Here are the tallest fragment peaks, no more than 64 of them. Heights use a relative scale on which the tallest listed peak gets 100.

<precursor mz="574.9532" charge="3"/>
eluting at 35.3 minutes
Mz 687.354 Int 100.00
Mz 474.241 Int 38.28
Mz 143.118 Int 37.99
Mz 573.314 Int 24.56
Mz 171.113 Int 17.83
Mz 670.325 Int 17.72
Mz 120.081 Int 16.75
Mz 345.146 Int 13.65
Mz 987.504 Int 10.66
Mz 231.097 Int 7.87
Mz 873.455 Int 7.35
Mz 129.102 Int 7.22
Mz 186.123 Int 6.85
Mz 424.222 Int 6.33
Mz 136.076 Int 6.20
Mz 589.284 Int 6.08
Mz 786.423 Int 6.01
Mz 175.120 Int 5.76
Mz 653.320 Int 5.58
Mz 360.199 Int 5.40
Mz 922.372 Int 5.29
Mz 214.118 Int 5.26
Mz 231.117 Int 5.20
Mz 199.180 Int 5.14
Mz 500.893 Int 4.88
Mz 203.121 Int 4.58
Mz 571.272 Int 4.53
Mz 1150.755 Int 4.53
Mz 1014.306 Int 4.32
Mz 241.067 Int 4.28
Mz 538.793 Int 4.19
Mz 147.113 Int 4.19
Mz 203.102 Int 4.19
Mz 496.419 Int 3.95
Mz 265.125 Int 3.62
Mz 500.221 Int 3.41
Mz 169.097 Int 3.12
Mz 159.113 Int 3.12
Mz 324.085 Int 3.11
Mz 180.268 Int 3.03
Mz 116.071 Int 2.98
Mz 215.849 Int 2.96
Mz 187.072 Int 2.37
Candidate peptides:
  AVTETSFNSVNVNGQR (confidence 99%)
Modifications: none
Monoisotopic mass: 1721.8333 Da
Error: +2.6 ppm
Protein match: Abnormal spindle-like microcephaly-associated protein (ASPM, Q8IZT6)
Location: 275-290
Protein's organism: Homo sapiens
Precursor neutral mass: 1721.838 Da
Order not shown by the fragments: A1-V2, T3-S6, G14-Q15
Assignments: 687.354 = y6; 474.241 = y4; 143.118 = a2; 573.314 = y5; 171.113 = b2; 670.325 = y6-NH3; 120.081 = imm. F; 987.504 = y9; 231.097 = TE internal; 873.455 = y8; 186.123 = VN-CO internal; 589.284 = b6; 786.423 = y7; 175.120 = y1; 653.320 = y12-NH3²⁺; 360.199 = y3; 214.118 = VN internal; 571.272 = b6-H2O; 203.102 = TE-CO internal

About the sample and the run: Organism: Homo sapiens. For digestion, trypsin was used. Fragmentation method: HCD.